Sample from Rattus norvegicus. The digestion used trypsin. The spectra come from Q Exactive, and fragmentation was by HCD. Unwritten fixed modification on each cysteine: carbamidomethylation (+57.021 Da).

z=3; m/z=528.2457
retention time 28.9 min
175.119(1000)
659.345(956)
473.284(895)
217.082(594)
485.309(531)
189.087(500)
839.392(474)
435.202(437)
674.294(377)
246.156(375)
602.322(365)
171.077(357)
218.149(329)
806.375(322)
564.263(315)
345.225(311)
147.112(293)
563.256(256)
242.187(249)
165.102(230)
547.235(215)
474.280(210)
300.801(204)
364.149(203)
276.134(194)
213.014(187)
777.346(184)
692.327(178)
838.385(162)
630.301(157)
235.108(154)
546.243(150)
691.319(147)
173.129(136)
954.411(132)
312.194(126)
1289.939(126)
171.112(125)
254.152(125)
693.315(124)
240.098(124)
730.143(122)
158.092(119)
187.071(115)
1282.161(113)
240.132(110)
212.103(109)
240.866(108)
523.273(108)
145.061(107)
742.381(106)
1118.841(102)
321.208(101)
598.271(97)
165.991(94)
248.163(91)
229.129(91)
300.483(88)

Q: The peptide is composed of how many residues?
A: Length: 14 residues.

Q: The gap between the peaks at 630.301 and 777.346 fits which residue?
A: The step is 147.045; methionine (M) with oxidation has residue mass 147.035 and matches it.

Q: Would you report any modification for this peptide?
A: Yep: oxidation on M7 and oxidation on M8.

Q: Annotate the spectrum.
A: 175.119 y1 | 246.156 y2 | 345.225 y3 | 473.284 y4 | 602.322 y5 | 659.345 y6 | 806.375 y7 | 242.187 b2 | 630.301 b6 | 777.346 b7 | 158.092 y1-17 | 229.129 y2-17 | 742.381 y7-64

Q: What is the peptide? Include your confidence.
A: LKEGDSM(ox)M(ox)GEQVAR
Match confidence: 99%
Another precursor seems to contribute: TDFQQGCAK, charge 2, m/z 527.73; its peaks: 147.112 y1 | 217.082 b2 | 218.149 y2 | 364.149 b3 | 435.202 y4 | 563.256 y5 | 691.319 y6 | 838.385 y7